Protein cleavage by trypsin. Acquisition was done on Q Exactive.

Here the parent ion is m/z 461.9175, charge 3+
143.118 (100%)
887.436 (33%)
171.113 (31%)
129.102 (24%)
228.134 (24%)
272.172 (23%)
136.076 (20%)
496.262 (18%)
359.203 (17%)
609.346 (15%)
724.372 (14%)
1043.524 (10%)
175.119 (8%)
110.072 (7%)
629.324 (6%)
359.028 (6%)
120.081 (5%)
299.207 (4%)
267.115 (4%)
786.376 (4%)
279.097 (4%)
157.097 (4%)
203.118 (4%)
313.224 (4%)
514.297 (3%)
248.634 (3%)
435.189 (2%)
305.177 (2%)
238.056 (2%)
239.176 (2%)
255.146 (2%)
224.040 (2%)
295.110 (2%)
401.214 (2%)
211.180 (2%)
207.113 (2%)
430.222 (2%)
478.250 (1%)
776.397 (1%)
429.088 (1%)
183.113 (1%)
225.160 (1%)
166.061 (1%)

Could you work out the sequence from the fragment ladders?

Taking the precursor at m/z 461.9175 with its charge of 3+, we get a neutral mass of 1382.731 Da.

y series (read from the C-terminus; start 19.018, water plus a proton):
y1 175.119: +156.101 = R
y2 272.172: +97.053 = P
y3 359.203: +87.031 = S
y4 496.262: +137.059 = H
y5 609.346: +113.084 = L/I
y6 724.372: +115.026 = D
y7 887.436: +163.064 = Y
y? 1043.524: +156.088 = a gap that could be R, or G + V
Spacing between the final y ion and MH+: 340.21 = a gap (residues unknown)

b ladder as read from the N-terminus, with a proton (1.007) as the base:
b2 171.113: +170.106 = a gap that could be A + V, or G + L/I
b3 228.134: +57.021 = G

Joining the ladders at b 228.134 and y 1043.524: 113.09 = L/I

Result: <170.106>GL<156.088>YDLHSPR, incomplete where a mass is shown. I and L are not distinguished.

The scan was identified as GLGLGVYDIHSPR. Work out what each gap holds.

- GL: calculated 170.106, observed 170.106
- GV: calculated 156.090, observed 156.088
Whole peptide: calculated 1382.731 Da, measured 1382.731.

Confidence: very strong, 99%
Peaks accounted for:
110.07,imm H
129.10,int. GV-CO
136.08,imm Y
143.12,a_2
157.10,int. GV
171.11,b_2
175.12,y_1
228.13,b_3
248.63,y_4(2+)
255.15,y_2-NH3
272.17,y_2
279.10,int. YD
305.18,y_5(2+)
359.20,y_3
435.19,int. GVYD
478.25,y_4-H2O
496.26,y_4
609.35,y_5
724.37,y_6
887.44,y_7
1043.52,y_9